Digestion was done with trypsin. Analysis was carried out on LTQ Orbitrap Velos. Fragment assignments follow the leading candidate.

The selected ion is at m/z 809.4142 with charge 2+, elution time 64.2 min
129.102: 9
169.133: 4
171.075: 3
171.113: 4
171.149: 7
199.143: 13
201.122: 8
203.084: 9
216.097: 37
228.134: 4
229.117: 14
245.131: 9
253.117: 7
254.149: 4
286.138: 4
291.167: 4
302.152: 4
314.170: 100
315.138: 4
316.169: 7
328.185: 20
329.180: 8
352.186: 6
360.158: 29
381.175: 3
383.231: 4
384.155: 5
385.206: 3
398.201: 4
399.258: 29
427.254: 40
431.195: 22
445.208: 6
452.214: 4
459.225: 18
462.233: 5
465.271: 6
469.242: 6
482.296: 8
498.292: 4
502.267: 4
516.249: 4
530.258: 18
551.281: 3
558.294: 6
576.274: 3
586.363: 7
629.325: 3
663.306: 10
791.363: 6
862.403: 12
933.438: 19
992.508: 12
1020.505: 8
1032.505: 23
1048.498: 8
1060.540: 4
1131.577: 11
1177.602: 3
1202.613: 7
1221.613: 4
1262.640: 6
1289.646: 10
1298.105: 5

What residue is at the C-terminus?
Lysine, written K.

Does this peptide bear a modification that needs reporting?
Modifications to report: none.

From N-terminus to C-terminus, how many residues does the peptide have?
The peptide is 15 residues long.

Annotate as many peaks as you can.
129.102 -> y1-H2O, 216.097 -> b2, 329.180 -> b3, 398.201 -> b4-H2O, 445.208 -> y3-NH3, 462.233 -> y3, 469.242 -> b5-H2O, 576.274 -> y4, 663.306 -> y5, 791.363 -> y6, 862.403 -> y7, 933.438 -> y8, 1032.505 -> y9, 1131.577 -> y10, 1202.613 -> y11, 1289.646 -> y12

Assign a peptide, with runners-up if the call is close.
TNLSAVVAAQSNWEK (confidence 99%)

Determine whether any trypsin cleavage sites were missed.
None present.

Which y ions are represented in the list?
y3, y4, y5, y6, y7, y8, y9, y10, y11 and y12.

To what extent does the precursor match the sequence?
Taking 809.4152 as the calculated m/z, the error equals -1.2 ppm.

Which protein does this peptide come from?
Signal recognition particle subunit SRP72 (SRP72, O76094), residues 149 to 163.